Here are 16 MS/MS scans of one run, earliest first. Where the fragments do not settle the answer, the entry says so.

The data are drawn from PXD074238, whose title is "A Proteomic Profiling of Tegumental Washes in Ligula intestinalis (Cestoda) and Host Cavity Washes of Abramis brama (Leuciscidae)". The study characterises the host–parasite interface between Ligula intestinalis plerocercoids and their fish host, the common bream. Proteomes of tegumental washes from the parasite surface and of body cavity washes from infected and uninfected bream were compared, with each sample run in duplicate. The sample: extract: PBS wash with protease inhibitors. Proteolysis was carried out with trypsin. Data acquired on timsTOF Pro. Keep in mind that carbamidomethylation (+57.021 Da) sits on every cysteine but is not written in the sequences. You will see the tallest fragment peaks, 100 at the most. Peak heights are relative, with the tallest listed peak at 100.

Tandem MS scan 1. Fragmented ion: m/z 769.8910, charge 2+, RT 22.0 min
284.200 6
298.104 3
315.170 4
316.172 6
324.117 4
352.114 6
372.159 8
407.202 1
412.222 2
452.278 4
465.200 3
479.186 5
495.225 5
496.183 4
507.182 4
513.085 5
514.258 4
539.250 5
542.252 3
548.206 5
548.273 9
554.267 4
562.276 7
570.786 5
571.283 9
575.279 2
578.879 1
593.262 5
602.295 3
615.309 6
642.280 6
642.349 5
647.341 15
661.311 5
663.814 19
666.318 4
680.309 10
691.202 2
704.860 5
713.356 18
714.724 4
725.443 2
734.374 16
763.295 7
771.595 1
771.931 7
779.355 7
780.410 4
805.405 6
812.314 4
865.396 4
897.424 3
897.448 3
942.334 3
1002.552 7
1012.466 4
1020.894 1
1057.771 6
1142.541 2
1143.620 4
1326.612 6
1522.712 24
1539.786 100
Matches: {"IVADKDYSVTANS(+27.99)K": "55%", "IVADKDYSVT(+27.99)ANSK": "25%"}
Peak labels (top candidate): b3 284.200; int(ADK) 315.170; int(DYSV) 465.200; y5 548.273; y10-NH3^2+ 562.276; y10^2+ 570.786; b6 642.349; y6 647.341; y12^2+ 663.814; y13^2+ 713.356; y7 734.374; b7 805.405; y8 897.424; y9 1012.466; y12 1326.612

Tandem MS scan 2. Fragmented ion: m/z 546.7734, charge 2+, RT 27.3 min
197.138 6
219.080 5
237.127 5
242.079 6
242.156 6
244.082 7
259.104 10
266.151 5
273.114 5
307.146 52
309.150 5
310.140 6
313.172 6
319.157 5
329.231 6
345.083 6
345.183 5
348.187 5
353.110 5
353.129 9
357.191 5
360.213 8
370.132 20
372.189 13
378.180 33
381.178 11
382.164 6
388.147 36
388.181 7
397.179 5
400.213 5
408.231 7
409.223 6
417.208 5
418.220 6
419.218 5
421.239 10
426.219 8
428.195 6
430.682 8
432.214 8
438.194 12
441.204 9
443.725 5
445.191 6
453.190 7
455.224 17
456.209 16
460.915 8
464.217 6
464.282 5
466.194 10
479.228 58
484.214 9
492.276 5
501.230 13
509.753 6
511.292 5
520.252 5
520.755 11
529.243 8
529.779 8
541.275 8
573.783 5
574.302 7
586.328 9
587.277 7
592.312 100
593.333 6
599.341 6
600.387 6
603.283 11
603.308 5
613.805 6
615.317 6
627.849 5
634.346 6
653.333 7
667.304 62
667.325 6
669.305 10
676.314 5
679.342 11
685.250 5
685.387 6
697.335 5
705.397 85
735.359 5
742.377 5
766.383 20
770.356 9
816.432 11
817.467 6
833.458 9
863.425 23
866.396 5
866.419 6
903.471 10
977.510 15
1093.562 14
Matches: {"N(+0.98)GSQILTACK": "99%"}
Modified residues: deamidation on N1
Chemical formula: C44H77N13O17S
Theoretical neutral mass: 1091.5281 Da
Backbone bonds with an ion: 7 of 9
Order taken from the database: G2-S3, C9-K10
Peak labels: b3-H2O 242.079; y2 307.146; b4-H2O 370.132; y3 378.180; b4 388.147; y4 479.228; b5 501.230; y5-H2O 574.302; y5 592.312; y6 705.397; y7-NH3 816.432; y7 833.458; y9 977.510

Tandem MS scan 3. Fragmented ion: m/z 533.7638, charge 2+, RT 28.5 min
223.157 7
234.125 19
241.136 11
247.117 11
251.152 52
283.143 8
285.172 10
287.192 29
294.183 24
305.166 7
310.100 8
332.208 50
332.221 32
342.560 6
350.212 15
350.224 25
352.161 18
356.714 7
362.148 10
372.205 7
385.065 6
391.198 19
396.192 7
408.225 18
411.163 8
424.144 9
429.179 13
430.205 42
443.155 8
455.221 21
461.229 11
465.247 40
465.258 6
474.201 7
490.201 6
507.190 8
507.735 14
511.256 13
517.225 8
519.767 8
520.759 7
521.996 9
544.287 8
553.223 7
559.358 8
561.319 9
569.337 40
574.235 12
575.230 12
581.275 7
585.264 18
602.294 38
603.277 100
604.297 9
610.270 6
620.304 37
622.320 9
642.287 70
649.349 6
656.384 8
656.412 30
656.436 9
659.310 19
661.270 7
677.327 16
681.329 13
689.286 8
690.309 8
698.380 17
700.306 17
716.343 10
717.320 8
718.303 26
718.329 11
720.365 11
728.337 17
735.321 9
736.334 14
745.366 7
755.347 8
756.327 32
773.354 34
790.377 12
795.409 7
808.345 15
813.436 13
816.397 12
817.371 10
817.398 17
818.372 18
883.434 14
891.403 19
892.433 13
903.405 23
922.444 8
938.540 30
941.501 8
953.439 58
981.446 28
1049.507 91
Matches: {"LHVDPD(-18.01)NFK": "70%", "LHVD(-18.01)PDNFK": "15%"}
Peak labels (top candidate): a2 223.157; b2 251.152; y2 294.183; b3-H2O 332.208; b3 350.224; int(HVD) 352.161; y3-NH3 391.198; y3 408.225; b4 465.247; b5-H2O 544.287; y5-NH3 585.264; y5 602.294; b6 659.310; y6-NH3 700.306; y6 717.320; a7 745.366; b7-H2O 755.347; b7-NH3 756.327; b7 773.354; y7 816.397; b8-NH3 903.405; y8 953.439

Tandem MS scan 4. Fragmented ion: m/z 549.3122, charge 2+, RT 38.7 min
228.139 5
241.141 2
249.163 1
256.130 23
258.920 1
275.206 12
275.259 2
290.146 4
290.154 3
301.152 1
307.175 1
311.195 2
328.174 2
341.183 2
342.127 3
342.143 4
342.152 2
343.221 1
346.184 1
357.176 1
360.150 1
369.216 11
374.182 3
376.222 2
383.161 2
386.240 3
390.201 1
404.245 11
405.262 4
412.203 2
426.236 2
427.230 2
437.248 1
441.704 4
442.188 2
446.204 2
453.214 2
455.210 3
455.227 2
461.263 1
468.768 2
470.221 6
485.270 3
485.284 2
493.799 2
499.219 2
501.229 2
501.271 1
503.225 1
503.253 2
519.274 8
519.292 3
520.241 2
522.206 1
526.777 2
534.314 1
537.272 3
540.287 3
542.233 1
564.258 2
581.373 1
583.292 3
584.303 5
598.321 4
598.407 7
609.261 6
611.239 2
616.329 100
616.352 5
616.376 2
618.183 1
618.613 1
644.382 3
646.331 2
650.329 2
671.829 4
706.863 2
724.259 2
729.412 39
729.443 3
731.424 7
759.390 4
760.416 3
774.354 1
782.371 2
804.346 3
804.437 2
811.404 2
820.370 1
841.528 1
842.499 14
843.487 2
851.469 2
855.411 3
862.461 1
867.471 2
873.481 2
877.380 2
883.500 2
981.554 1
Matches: {"(+27.99)-VQLLDPKEK": "50%", "(+27.99)-VQLLPDKEK": "30%"}
Peak labels (top candidate): a2 228.139; b2 256.130; int(DPK) 341.183; b3 369.216; y3-H2O 386.240; y3 404.245; int(DPKE) 470.221; y5-H2O 598.321; y5 616.329; y6 729.412; y7 842.499

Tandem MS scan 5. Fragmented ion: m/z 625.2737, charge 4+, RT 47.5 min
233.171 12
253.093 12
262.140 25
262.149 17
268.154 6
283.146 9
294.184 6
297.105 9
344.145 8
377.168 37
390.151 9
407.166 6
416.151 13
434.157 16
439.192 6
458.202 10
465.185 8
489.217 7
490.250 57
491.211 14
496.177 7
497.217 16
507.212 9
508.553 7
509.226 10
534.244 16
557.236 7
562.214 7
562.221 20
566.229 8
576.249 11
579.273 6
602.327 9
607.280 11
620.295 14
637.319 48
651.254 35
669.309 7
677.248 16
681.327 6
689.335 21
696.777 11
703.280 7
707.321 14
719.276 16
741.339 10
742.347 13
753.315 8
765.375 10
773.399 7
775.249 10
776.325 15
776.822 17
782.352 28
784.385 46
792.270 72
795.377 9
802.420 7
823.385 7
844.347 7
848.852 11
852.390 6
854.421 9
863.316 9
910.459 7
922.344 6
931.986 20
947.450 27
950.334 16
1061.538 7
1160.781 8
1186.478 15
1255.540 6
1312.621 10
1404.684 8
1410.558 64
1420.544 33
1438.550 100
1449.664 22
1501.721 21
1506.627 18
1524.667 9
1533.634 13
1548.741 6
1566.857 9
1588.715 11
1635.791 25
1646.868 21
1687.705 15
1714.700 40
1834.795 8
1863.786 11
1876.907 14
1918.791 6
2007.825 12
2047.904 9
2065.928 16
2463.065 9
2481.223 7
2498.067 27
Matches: {"M(+15.99)HHEHDASSHDHIYFFLDDK isolated at M+1": "50%", "MHHEH(+15.99)DASSHDHIYFFLDDK isolated at M+1": "15%", "MH(+15.99)HEHDASSHDHIYFFLDDK isolated at M+1": "15%", "MHH(+15.99)EHDASSHDHIYFFLDDK isolated at M+1": "15%"}
Peak labels (top candidate): y2 262.140; int(LDD) 344.145; y3 377.168; int(HDH) 390.151; b11^3+ 434.157; y4 490.250; int(FLDD) 491.211; y5-NH3 620.295; y5 637.319; b12^2+ 719.276; y6 784.385; y7 947.450; y10 1312.621; y11 1449.664; b16 2007.825

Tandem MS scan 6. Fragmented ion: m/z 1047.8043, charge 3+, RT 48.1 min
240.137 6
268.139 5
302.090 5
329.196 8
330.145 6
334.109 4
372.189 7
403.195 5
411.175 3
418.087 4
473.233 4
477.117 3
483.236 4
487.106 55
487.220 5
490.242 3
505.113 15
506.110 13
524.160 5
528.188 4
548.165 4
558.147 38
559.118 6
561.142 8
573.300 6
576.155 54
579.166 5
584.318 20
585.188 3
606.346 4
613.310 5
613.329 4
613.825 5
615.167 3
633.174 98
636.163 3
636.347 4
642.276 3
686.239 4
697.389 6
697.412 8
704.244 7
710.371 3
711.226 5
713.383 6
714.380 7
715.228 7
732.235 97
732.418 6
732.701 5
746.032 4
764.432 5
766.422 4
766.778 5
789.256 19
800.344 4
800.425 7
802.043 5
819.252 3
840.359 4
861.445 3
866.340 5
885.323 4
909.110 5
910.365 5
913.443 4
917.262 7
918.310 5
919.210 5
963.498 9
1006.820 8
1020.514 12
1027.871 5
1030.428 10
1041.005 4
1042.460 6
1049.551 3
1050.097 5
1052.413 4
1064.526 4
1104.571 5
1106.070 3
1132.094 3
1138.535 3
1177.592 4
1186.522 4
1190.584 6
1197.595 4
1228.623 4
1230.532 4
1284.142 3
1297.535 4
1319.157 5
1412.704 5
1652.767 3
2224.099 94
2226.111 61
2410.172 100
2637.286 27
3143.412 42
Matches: {"CCN(-17.03)SAGVGEPSEPTDATTVGDKLDIPSAPGR": "40%"}
Peak labels: y3 329.196; b3 418.087; b4-H2O 487.106; b4 505.113; b5-H2O 558.147; b5-NH3 559.118; b5 576.155; y6 584.318; y12^2+ 613.329; b6-H2O 615.167; b6 633.174; y7 697.389; a7 704.244; y14^2+ 713.383; b7-NH3 715.228; b7 732.235; b8 789.256; b9 918.310; y20^2+ 1020.514; y27^2+ 1319.157; y22 2224.099; y24 2410.172; y27 2637.286

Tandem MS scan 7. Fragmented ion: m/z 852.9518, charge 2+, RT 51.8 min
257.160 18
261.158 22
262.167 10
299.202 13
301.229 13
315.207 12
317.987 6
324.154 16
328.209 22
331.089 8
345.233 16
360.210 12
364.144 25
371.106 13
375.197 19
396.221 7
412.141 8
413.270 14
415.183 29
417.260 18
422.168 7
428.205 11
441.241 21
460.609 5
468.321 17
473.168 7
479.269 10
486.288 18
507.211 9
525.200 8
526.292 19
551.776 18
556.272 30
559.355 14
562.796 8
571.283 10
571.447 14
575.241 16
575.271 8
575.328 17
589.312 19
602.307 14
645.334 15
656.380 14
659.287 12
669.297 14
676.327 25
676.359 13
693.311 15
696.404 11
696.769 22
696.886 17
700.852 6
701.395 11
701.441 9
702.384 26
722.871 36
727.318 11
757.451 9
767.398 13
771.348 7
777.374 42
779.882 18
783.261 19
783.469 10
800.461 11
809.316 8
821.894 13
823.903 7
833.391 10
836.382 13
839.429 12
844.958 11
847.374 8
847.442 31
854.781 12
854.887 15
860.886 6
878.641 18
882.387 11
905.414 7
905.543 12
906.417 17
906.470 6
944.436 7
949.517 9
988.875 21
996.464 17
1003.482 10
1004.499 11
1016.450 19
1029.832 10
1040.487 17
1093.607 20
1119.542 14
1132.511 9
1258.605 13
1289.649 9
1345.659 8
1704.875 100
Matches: {"LFVGGLNVQTTN(+0.98)DGLR": "60%", "LFVGGLNVQTTDDGLR": "15%"}
Peak labels (top candidate): b2 261.158; y5 575.271; y6-NH3 659.287; y6 676.327; b7 701.395; y14^2+ 722.871; y7 777.374; b8 800.461; y9 1004.499; y13 1345.659; precursor 1704.875

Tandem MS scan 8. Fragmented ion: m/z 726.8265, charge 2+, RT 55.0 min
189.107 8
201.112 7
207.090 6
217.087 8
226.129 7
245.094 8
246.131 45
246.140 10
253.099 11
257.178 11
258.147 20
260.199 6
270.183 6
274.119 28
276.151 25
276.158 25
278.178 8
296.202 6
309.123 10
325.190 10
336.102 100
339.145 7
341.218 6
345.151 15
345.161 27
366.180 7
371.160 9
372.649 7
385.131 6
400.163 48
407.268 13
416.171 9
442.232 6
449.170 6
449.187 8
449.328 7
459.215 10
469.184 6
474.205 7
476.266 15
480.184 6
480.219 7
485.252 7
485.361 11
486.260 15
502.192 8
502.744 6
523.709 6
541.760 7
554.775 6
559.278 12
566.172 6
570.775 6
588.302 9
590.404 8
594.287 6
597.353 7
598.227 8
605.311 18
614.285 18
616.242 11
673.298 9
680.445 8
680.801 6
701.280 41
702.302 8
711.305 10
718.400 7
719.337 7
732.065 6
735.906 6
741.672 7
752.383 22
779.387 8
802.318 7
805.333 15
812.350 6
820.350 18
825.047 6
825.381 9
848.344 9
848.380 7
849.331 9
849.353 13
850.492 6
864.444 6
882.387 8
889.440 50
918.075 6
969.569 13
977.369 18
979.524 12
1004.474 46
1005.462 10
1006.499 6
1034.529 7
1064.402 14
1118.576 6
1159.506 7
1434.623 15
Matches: {"(+27.99)-CFLDHFESLEK": "90%"}
Modified residues: formylation on the N-terminus
Chemical formula: C65H93N15O21S
Theoretical neutral mass: 1451.6391 Da
Backbone bonds with an ion: 8 of 10
Order taken from the database: C1-F2, E10-K11
Peak labels: y2-H2O 258.147; y2 276.158; b2 336.102; int(LDH) 366.180; int(DHF) 400.163; b3 449.187; y4 476.266; b7-H2O^2+ 480.184; y8^2+ 502.744; b8-H2O^2+ 523.709; y9^2+ 559.278; y5 605.311; b5 701.280; y6 752.383; a6 820.350; b6 848.344; y7 889.440; b7 977.369; y8 1004.474; b8 1064.402; b9-H2O 1159.506

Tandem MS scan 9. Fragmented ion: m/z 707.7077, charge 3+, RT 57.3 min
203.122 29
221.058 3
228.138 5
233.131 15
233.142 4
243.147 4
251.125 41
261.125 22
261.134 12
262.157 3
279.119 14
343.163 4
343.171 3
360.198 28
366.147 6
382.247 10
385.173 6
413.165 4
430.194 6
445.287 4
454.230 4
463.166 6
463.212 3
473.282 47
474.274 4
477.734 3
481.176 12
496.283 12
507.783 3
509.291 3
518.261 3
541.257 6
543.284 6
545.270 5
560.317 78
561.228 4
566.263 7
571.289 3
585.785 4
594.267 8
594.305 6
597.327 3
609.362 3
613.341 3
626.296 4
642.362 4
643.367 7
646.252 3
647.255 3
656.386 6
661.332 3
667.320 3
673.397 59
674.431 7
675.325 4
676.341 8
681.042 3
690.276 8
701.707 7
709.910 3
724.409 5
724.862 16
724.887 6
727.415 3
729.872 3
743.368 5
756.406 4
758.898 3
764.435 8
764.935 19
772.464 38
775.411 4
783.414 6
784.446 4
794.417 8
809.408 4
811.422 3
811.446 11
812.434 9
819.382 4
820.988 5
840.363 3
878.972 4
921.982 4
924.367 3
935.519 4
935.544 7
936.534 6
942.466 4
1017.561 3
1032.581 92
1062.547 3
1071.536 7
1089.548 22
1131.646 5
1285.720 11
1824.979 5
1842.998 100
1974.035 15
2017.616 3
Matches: {"FMSE(+14.02)LNKPGAPYVLSLANR": "60%", "FMSELNK(+14.02)PGAPYVLSLANR": "20%"}
Peak labels (top candidate): a2 251.125; b2 279.119; y3-NH3 343.171; y3 360.198; b3 366.147; y4 473.282; y9-H2O^2+ 507.783; y5-NH3 543.284; b10^2+ 545.270; y5 560.317; y6 673.397; b12^2+ 675.325; precursor-H2O^3+ 701.707; b13^2+ 724.862; y7 772.464; y8 935.519; y9 1032.581; b10-H2O 1071.536; b10 1089.548; y17-H2O 1824.979; y17 1842.998; y18 1974.035

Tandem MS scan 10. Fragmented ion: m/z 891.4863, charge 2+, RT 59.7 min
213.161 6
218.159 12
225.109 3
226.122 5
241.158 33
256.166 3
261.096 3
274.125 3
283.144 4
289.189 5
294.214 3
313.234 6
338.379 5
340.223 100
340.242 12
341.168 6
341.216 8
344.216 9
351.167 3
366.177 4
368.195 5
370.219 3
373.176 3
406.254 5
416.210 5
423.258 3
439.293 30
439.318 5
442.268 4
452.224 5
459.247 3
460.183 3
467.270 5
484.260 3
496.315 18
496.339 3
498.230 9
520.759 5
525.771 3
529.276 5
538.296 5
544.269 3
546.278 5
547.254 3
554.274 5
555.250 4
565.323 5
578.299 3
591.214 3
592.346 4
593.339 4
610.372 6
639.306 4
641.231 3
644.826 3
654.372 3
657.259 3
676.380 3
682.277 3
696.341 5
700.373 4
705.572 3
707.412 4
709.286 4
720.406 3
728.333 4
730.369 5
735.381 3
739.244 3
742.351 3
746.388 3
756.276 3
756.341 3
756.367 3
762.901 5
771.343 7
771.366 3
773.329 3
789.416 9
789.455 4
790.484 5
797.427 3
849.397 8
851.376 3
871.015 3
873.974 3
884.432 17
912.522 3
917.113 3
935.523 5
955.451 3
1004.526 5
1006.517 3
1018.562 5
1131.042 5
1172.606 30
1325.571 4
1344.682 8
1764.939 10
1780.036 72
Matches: {"(+27.99)-VLVVGNPANTNCLIAAK": "90%"}
Modified residues: formylation on the N-terminus
Chemical formula: C77H132N22O24S
Theoretical neutral mass: 1780.9506 Da
Backbone bonds with an ion: 9 of 16
Order taken from the database: V1-L2, N9-T10, N11-I14, A15-K17
Peak labels: a2 213.161; b2 241.158; int(VVG) 256.166; int(NPA) 283.144; y3 289.189; b3 340.223; int(VGNP) 368.195; b4 439.293; b5 496.315; int(PANTN) 498.230; y10-H2O^2+ 529.276; y11-NH3^2+ 578.299; b6-H2O 592.346; b6-NH3 593.339; b7 707.412; y15-NH3^2+ 762.901; y7 789.416; y9 1004.526; y11 1172.606

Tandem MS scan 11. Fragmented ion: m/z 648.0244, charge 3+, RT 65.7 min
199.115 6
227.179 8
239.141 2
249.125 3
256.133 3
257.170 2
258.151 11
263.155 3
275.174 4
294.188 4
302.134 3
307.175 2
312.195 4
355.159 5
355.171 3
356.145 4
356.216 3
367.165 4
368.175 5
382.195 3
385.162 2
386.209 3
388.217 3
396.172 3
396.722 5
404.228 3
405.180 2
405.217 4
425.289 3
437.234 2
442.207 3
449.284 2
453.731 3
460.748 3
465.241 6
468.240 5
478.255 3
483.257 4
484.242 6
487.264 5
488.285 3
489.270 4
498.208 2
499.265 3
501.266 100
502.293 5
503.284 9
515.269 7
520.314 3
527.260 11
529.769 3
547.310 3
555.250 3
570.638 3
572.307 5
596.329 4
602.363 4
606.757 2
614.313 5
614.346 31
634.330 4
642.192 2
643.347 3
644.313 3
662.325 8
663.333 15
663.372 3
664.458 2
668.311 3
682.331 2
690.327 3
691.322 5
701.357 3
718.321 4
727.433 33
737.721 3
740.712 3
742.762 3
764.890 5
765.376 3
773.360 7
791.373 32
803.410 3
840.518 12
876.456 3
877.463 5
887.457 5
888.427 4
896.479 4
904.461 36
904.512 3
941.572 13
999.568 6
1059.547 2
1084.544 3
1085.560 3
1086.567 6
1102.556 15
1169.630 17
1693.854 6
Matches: {"TLYHFELPTIIIPEQK": "99%"}
Modified residues: none
Chemical formula: C93H144N20O25
Theoretical neutral mass: 1941.0612 Da
Backbone bonds with an ion: 10 of 15
Cleavage: one end was not made by the enzyme
Order taken from the database: T1-H4, P13-E14, Q15-K16
Peak labels: b4-H2O^2+ 249.125; y2 275.174; int(PEQ) 355.159; y3-H2O 386.209; y4-H2O 483.257; y4-NH3 484.242; a4 487.264; y4 501.266; b4 515.269; int(HFEL) 527.260; y5-H2O 596.329; y5 614.346; a5 634.330; b5-H2O 644.313; b5 662.325; y6 727.433; b6-H2O 773.360; b6 791.373; y7 840.518; a7 876.456; b7 904.461; y8 941.572; b9-H2O 1084.544; b9 1102.556

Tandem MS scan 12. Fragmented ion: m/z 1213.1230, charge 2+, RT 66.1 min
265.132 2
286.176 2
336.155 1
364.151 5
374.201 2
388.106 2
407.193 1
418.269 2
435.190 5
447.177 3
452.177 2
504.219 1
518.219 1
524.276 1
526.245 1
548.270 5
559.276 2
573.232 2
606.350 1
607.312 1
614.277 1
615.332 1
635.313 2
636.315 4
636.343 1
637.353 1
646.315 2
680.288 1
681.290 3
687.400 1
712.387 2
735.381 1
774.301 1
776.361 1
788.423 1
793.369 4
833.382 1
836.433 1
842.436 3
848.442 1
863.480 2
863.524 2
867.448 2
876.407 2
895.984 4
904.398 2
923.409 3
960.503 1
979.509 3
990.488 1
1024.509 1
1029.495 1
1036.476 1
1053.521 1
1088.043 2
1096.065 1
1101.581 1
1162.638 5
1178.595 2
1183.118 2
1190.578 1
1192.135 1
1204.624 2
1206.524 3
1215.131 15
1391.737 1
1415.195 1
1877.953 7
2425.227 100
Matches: no reliable match

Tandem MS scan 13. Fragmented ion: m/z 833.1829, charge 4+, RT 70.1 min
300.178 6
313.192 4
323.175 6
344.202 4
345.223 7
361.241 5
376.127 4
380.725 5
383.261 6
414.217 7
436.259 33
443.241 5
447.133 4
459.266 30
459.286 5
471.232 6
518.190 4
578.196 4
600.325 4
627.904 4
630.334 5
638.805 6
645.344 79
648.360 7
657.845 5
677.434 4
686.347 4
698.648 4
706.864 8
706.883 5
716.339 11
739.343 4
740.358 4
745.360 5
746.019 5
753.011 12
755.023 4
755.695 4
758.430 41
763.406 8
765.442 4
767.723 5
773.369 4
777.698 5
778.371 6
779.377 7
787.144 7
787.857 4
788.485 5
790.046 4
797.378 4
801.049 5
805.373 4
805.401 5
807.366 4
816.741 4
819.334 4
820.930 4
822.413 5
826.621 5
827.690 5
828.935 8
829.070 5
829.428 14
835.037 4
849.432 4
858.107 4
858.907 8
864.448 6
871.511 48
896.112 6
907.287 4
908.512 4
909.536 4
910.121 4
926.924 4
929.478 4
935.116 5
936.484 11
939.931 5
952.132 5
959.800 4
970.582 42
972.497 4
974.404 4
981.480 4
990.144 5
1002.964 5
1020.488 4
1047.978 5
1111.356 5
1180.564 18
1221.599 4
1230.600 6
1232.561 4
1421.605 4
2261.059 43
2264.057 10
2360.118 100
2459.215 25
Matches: none found

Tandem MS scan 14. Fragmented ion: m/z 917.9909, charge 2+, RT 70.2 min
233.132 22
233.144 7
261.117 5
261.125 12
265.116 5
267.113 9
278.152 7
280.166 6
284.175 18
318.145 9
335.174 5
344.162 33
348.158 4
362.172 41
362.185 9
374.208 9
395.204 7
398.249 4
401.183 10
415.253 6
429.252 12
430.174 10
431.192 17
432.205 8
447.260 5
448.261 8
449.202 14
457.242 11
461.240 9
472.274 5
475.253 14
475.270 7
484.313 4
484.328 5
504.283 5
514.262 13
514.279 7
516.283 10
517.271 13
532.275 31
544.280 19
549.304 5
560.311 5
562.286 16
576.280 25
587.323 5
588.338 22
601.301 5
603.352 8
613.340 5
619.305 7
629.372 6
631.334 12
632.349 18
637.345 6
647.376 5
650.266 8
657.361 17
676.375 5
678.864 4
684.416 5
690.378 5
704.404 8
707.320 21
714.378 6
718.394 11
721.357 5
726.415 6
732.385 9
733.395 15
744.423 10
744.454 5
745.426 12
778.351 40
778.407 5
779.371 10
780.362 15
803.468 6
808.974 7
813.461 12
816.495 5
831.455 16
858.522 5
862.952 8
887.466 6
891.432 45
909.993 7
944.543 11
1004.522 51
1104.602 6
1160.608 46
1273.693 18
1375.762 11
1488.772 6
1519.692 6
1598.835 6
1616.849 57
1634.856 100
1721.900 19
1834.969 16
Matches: {"LSP(+15.99)FTLGVLIAMYEHK": "65%"}
Peak labels: y2 284.175; int(P(+15.99)FT-H2O) 344.162; int(P(+15.99)FT) 362.172; y3-H2O 395.204; int(LIAM) 429.252; int(YEH) 430.174; int(SP(+15.99)FT) 449.202; b4 461.240; int(P(+15.99)FTL) 475.253; int(P(+15.99)FTLG) 532.275; b5-H2O 544.280; b5 562.286; y4 576.280; y11^2+ 637.345; b6-H2O 657.361; y12-H2O^2+ 678.864; y5 707.320; b7-H2O 714.378; b7 732.385; y6 778.351; a8 803.468; b8-H2O 813.461; b8 831.455; y7 891.432; b9 944.543; y8 1004.522; y10 1160.608; y11 1273.693; y14-H2O 1616.849; y14 1634.856; y15 1721.900; precursor 1834.969

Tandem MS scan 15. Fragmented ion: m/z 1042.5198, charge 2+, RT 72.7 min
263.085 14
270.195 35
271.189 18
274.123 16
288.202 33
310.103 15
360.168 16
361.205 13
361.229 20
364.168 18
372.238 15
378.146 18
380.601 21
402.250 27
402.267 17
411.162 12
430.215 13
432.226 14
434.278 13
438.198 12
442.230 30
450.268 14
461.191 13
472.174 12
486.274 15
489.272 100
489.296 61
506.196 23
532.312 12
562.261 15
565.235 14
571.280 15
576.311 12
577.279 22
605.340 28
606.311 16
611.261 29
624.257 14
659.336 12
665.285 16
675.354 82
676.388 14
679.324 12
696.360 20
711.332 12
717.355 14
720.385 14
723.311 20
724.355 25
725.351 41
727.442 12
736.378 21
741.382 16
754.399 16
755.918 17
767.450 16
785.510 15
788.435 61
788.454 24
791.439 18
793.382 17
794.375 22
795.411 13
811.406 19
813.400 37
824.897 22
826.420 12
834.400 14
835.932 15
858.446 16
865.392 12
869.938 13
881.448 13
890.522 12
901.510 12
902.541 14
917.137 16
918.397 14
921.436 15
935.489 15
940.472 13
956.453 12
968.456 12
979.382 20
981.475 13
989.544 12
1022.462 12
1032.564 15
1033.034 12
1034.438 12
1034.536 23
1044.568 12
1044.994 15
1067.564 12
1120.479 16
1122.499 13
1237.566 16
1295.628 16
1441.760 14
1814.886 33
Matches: {"LGVFCFSQENIIWSNLR isolated at M+1": "50%", "LGVFCFSQEN(+0.98)IIWSNLR": "40%", "LGVFCFSQ(+0.98)ENIIWSNLR": "10%"}
Peak labels (top candidate): y2 288.202; y3 402.250; y4 489.272; b5 577.279; y5 675.354; b6 724.355; y6 788.435; b7-H2O 793.382; y13-H2O^2+ 824.897; y7 901.510; b8-H2O 921.436; precursor-H2O^2+ 1033.034; b11 1295.628

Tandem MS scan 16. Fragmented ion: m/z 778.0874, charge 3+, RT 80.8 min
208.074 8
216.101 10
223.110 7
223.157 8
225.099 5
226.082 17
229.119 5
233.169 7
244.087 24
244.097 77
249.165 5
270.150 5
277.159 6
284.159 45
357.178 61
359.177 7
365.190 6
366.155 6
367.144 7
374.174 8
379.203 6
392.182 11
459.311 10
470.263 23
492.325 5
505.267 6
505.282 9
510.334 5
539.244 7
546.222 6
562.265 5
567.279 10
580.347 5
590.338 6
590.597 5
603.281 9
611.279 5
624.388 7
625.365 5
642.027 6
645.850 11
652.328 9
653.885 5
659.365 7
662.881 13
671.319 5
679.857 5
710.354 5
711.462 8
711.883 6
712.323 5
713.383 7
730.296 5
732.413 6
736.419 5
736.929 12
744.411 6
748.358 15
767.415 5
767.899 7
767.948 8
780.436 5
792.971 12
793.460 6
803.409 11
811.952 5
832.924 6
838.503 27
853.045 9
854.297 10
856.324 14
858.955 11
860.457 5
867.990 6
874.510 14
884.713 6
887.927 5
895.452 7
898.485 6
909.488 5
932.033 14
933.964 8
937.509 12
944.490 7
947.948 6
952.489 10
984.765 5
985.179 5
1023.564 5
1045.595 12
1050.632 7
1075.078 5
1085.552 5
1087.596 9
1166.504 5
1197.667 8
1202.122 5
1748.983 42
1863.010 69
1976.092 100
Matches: {"(+27.99)-SQILDYLFKPNFGASLHILK": "40%"}
Peak labels: a2 216.101; b2-H2O 226.082; int(LD) 229.119; b2 244.097; b3 357.178; int(LDY) 392.182; b4 470.263; int(ILDY) 505.267; y4 510.334; b5-H2O 567.279; y11-NH3^2+ 590.338; y12-H2O^2+ 653.885; y12^2+ 662.881; y13^2+ 736.419; b6 748.358; y14^2+ 792.971; b14-NH3^2+ 803.409; y8 838.503; y15^2+ 874.510; y16 1863.010; y17 1976.092